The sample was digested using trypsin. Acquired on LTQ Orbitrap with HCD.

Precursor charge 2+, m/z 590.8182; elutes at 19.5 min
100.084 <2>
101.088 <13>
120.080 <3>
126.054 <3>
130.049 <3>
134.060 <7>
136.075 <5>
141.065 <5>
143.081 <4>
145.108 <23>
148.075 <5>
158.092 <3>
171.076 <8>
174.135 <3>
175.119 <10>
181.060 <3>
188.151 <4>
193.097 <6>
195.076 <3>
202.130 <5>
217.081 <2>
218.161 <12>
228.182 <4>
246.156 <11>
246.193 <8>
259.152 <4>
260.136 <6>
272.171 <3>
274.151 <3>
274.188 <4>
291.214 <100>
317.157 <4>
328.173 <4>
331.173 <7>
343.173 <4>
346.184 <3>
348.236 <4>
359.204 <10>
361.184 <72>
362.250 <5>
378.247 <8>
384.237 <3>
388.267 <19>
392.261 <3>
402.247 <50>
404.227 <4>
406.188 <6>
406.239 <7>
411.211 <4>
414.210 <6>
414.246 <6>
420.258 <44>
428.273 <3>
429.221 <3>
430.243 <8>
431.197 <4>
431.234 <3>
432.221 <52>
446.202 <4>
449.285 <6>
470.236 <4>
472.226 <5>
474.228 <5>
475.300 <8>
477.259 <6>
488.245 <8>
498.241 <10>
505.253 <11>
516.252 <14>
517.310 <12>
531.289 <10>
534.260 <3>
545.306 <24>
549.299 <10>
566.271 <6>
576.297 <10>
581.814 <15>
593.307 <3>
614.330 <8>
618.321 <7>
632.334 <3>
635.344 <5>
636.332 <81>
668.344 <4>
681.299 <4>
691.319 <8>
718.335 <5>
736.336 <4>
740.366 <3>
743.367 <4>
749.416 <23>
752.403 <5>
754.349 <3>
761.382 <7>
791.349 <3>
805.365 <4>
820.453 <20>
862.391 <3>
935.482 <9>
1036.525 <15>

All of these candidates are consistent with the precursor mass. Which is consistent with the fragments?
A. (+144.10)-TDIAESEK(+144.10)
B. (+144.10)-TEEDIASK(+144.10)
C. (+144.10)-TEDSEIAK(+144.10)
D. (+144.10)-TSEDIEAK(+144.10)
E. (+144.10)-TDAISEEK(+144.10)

Pick E, (+144.10)-TDAISEEK(+144.10). b and y ions matched in the spectrum: 9 for A, 5 for B, 4 for C, 4 for D and 13 for E.

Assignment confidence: 99%
Peak annotations:
intact tag 145.108
int SE 217.081
a1 218.161
b1 246.156
y1-NH3 274.188
y1 291.214
b2-H2O 343.173
b2 361.184
y2-H2O 402.247
a3 404.227
b3-H2O 414.210
y2 420.258
b3 432.221
a4 517.310
y3-H2O 531.289
b4 545.306
y3 549.299
p-H2O²⁺ 581.814
b5-H2O 614.330
y4-H2O 618.321
b5 632.334
y4 636.332
b6-H2O 743.367
y5 749.416
b6 761.382
y6 820.453
y7 935.482